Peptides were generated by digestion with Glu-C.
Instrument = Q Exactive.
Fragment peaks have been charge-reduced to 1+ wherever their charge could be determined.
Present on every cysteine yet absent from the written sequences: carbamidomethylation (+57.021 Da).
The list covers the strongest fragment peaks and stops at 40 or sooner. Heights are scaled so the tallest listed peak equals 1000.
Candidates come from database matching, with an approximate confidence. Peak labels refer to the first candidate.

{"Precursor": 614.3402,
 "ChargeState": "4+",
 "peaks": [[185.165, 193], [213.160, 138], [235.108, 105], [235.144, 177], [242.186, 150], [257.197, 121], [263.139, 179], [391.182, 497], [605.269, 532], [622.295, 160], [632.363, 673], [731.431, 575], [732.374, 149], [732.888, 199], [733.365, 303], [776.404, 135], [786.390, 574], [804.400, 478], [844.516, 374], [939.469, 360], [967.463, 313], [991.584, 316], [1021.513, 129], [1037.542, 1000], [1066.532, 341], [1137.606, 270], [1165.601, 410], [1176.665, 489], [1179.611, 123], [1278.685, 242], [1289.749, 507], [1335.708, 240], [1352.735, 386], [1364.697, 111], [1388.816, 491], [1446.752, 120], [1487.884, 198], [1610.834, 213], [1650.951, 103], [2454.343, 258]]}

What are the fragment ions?
185.165 (int(VL-CO)); 213.160 (int(VL)); 235.108 (int(AY)); 235.144 (int(YV-CO)); 242.186 (int(LK)); 257.197 (int(KK)); 263.139 (int(YV)); 391.182 (y3); 605.269 (b5); 632.363 (y5); 731.431 (y6); 733.365 (b6); 776.404 (a7); 786.390 (b7-H2O); 804.400 (b7); 844.516 (y7); 939.469 (a8); 967.463 (b8); 991.584 (y8); 1066.532 (b9); 1137.606 (a10); 1165.601 (b10); 1176.665 (y10); 1278.685 (b11); 1289.749 (y11); 1335.708 (b12); 1388.816 (y12); 1446.752 (b13-NH3); 1487.884 (y13); 1610.834 (b14); 1650.951 (y14); 2454.343 (precursor)

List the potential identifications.
ERGFDKAYVVLGQFLVLKKDE 98%